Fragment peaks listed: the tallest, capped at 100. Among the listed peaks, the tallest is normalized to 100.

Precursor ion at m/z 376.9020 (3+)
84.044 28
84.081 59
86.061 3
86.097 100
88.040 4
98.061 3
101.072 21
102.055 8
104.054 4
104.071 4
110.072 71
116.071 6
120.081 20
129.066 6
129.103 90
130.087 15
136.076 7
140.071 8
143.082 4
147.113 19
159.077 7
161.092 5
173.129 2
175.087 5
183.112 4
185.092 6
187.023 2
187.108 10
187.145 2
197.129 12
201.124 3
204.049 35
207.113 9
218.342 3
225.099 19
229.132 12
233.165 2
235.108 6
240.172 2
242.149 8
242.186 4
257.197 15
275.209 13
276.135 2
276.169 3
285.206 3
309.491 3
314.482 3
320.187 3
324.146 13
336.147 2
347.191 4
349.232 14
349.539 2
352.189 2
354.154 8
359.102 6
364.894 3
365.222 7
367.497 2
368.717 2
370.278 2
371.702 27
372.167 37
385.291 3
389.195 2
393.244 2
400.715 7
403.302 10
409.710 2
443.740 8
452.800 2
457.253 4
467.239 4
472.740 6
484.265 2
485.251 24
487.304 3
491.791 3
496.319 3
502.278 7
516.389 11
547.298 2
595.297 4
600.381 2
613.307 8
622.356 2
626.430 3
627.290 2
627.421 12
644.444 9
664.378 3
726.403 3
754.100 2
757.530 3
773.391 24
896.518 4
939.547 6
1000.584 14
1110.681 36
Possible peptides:
1. HSFIQIKKK 99%
Modified residues: none
Formula: C53H89N15O12
Precursor mass error: +2.4 ppm
Backbone bonds with an ion: 8 of 8
Labelled peaks:
147.113  y1
275.209  y2
403.302  y3
516.389  y4
644.444  y5
757.530  y6
452.800  y7^2
496.319  y8^2
225.099  b2
372.167  b3
485.251  b4
613.307  b5
726.403  b6
491.791  b8^2
129.103  y1-18
130.087  y1-17
257.197  y2-18
385.291  y3-18
627.421  y5-17
354.154  b3-18
467.239  b4-18
595.297  b5-18
457.253  a4
84.044  Q-17 immonium
84.081  K-17 immonium
86.097  L/I immonium
101.072  Q immonium
110.072  H immonium
120.081  F immonium

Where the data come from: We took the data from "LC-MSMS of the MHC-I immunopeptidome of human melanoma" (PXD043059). The sample was obtained from Homo sapiens. Conditions of this sample: extract: MHC class I immunoprecipitated peptides. Prep note: protease digestion skipped. Instrument = orbitrap.